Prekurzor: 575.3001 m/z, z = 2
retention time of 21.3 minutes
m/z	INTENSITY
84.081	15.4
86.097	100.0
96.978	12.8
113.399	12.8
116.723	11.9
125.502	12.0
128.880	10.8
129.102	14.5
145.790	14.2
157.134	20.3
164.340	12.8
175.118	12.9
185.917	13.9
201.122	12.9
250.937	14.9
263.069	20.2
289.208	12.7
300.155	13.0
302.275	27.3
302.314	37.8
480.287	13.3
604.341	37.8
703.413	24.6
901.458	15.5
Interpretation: LADM[+15.9949]VTQLSR [fairly confident, 90%]
Monoisotopic mass: 1148.5860 Da | Mass error: -0.3 ppm | Explained intensity: 49% | Backbone bonds with an ion: 4 of 9 | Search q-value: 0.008 | Source protein: Ferritin (G6F51_009049, A0A9P6Y5B8) | Protein's organism: Rhizopus oryzae | Stretches of unproven order: L1-D3, T6-S9
Annotated peaks: 86.097 (Imm-L/I), 157.134 (a(2)), 175.118 (y(1)), 201.122 (VT internal), 263.069 (DM[+15.9949] internal), 300.155 (b(3)), 604.341 (y(5)), 703.413 (y(6))

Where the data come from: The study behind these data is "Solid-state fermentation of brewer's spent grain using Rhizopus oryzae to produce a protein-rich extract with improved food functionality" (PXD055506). The study covers Hordeum vulgare and Rhizopus arrhizus. The sample: treatment: solid-state fermentation with Rhizopus oryzae; material: brewer's spent grain. Peptides were generated by digestion with trypsin. Which instrument and fragmentation? Q Exactive HF and HCD.